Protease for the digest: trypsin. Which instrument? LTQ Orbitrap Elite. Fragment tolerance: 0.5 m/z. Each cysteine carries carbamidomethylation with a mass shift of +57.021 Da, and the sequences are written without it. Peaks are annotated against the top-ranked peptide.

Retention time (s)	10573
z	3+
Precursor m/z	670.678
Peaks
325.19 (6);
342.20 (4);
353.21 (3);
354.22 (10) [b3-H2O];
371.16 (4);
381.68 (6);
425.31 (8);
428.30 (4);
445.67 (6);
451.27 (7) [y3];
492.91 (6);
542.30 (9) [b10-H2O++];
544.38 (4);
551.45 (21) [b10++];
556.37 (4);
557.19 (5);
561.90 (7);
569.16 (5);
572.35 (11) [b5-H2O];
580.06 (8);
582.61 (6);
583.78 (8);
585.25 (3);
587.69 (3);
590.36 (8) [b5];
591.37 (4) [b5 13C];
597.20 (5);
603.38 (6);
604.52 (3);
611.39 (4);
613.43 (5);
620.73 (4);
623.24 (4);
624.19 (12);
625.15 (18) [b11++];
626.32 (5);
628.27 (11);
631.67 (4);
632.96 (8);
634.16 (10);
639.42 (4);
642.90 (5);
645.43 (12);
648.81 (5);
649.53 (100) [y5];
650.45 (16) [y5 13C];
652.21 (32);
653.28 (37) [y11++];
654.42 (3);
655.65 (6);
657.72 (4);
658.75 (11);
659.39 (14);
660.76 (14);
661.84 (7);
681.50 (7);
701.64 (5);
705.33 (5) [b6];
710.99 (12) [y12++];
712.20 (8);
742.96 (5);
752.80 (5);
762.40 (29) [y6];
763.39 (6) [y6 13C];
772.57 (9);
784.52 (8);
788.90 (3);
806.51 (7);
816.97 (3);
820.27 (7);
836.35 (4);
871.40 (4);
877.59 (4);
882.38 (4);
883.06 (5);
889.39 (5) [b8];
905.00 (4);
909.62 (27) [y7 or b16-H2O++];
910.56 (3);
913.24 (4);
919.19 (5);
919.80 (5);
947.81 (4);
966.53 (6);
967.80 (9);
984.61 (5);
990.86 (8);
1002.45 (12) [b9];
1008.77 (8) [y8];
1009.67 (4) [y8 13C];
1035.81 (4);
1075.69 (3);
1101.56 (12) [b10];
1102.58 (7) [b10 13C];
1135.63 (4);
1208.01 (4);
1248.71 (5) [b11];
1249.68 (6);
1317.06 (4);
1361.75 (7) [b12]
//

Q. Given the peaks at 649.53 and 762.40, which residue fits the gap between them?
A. Spacing 112.87 -> leucine or isoleucine (L/I), residue mass 113.08.

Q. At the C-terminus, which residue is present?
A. Residue: arginine (R).

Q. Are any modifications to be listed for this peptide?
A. No modification to report.

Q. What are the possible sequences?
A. {"EEIAFDPSLVFIPTEFR": 0.99}